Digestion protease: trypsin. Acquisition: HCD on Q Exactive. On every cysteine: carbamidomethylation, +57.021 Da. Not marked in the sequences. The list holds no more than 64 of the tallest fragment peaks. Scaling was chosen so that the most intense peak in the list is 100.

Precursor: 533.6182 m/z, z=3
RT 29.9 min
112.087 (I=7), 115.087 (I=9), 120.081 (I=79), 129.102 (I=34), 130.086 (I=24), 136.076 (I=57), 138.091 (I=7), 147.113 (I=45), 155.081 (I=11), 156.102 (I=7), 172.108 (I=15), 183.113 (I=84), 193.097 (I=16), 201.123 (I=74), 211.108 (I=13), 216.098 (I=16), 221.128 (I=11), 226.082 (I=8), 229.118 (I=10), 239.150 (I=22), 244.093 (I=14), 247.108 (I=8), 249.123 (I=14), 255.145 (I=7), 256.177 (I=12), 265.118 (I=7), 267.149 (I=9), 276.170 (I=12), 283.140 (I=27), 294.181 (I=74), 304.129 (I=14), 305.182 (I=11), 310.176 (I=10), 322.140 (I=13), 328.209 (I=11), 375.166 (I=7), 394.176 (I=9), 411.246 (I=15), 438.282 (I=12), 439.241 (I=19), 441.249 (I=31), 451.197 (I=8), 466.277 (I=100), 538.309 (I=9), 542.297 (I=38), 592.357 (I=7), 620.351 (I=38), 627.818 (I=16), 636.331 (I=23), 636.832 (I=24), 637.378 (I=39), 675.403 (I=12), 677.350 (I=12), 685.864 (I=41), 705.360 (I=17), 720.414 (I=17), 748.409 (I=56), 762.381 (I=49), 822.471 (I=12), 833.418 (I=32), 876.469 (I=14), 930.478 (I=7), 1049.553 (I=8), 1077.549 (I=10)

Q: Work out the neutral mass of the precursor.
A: 1597.833 Da, obtained as 3 × (m/z − 1.00728).

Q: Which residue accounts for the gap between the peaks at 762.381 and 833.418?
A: Subtraction gives 71.037, which matches the residue mass of alanine (A) (71.037).

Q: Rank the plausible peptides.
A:
* EVVRPGQAGYTFFK	confident

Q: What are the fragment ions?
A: 112.087 -> imm. R-NH3, 120.081 -> imm. F, 129.102 -> y1-H2O, 130.086 -> y1-NH3, 136.076 -> imm. Y, 147.113 -> y1, 155.081 -> internal PG, 201.123 -> a2, 211.108 -> b2-H2O, 221.128 -> y3++, 229.118 -> b2, 247.108 -> internal YT-H2O, 249.123 -> internal TF, 256.177 -> internal VR, 265.118 -> internal YT, 276.170 -> y2-H2O, 283.140 -> internal PGQ, 294.181 -> y2, 304.129 -> internal GYT-H2O, 310.176 -> b3-H2O, 322.140 -> internal GYT, 439.241 -> internal RPGQ, 441.249 -> y3, 466.277 -> b4-H2O, 542.297 -> y4, 620.351 -> b6-H2O, 627.818 -> y11-NH3++, 636.331 -> y11++, 636.832 -> y11++ 13C, 677.350 -> y12-NH3++, 685.864 -> y12++, 705.360 -> y5, 748.409 -> b7-H2O, 762.381 -> y6, 833.418 -> y7, 876.469 -> b9-H2O

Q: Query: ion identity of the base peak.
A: Peak m/z 466.277 -> b4-H2O: the first 4 residues (EVVR), charge 1+ after loss of water.

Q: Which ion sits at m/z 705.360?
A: The ion y5 accounts for m/z 705.360: the last 5 residues (YTFFK), charge 1+.

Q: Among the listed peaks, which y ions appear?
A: y1, y2, y3, y4, y5, y6, y7, y11 and y12.

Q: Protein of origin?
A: Chorismate synthase (aroC, A3DDD8, Acetivibrio thermocellus), residues 118 to 131.